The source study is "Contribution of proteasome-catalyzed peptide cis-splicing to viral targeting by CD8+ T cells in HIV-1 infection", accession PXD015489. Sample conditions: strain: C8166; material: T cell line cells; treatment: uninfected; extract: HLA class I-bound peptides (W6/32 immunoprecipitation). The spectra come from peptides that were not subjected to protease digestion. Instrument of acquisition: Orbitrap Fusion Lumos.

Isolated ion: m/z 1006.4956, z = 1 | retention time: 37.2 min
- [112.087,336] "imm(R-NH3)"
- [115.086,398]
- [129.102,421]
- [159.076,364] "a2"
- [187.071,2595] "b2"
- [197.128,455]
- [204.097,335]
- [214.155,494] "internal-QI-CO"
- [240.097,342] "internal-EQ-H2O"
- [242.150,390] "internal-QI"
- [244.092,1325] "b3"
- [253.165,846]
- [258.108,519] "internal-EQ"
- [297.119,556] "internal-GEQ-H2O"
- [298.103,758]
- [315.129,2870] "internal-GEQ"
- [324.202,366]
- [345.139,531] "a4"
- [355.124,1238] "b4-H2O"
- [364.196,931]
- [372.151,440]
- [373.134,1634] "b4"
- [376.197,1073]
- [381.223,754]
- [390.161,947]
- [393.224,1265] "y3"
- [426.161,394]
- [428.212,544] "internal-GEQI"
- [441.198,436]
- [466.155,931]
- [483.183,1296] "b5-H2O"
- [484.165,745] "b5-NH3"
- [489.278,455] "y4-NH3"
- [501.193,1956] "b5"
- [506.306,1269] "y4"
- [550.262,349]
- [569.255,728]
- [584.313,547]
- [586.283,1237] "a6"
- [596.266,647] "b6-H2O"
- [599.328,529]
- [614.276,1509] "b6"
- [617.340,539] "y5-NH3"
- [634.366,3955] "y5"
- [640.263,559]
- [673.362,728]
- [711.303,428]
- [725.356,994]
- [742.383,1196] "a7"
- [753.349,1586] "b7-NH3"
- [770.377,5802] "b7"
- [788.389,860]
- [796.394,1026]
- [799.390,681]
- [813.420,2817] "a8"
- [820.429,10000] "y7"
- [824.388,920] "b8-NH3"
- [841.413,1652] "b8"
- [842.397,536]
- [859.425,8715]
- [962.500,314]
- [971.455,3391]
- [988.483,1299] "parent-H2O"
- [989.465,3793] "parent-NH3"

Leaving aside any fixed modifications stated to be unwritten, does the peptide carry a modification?
No, none to report.

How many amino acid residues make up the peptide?
Its length is 9 residues.

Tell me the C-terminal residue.
Phenylalanine, i.e. F.

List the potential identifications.
1. GEGEQIRAF (99%)

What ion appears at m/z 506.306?
The peak at m/z 506.306 is the ion y4, which here means the last 4 residues (IRAF), charge 1+.